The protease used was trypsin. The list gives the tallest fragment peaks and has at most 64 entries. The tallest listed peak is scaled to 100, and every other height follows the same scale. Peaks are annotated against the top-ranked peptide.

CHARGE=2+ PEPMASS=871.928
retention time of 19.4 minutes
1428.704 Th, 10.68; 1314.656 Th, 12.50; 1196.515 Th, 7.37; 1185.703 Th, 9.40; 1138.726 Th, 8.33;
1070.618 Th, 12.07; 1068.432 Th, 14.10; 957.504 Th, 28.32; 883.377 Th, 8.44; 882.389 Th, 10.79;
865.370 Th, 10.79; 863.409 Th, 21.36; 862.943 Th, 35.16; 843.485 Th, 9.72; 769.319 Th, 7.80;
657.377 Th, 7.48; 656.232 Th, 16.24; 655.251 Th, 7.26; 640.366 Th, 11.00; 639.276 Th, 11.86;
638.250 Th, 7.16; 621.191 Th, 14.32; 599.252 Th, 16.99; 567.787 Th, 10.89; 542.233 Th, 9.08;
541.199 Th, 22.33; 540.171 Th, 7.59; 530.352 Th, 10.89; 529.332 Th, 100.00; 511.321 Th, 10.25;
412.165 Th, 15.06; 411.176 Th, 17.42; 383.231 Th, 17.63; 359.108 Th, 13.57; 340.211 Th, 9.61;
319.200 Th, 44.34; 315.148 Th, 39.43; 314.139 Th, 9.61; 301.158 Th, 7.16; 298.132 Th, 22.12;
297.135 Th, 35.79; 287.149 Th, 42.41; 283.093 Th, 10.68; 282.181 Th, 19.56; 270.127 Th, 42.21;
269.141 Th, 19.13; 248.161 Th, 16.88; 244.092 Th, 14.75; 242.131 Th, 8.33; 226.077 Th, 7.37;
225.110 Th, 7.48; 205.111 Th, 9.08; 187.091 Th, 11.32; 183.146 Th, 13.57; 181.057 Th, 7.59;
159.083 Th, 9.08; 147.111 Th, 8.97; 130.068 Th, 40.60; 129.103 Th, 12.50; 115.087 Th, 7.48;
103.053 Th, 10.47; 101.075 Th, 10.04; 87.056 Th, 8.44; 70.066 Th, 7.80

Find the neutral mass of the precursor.
Applying (m/z − 1.00728) × 2 yields 1741.841 Da.

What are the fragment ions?
147.111 (y1); 248.161 (y2); 319.200 (y3); 529.332 (y5); 657.377 (y6); 843.485 (y7); 957.504 (y8); 1070.618 (y9); 1314.656 (y11); 1428.704 (y12); 315.148 (b2); 129.103 (y1-H2O); 511.321 (y5-H2O); 640.366 (y6-NH3); 297.135 (b2-H2O); 411.176 (b3-H2O); 412.165 (b3-NH3); 541.199 (b4-NH3); 655.251 (b5-H2O); 656.232 (b5-NH3); 769.319 (b6-NH3); 882.389 (b7-H2O); 883.377 (b7-NH3); 1068.432 (b8-H2O); 1196.515 (b9-H2O); 287.149 (a2); 862.943 (prec-H2O++); 863.409 (prec-NH3++); 244.092 (int(NE)); 282.181 (int(PIA)); 383.231 (int(PIAT)); 70.066 (imm P); 87.056 (imm N)

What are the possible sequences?
#1 QWNEDLNWQPIATK | 0.99

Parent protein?
Venom acid phosphatase Acph-1 (Q5BLY5), residues 117 to 130; the same sequence is also encoded elsewhere (other genes: 1).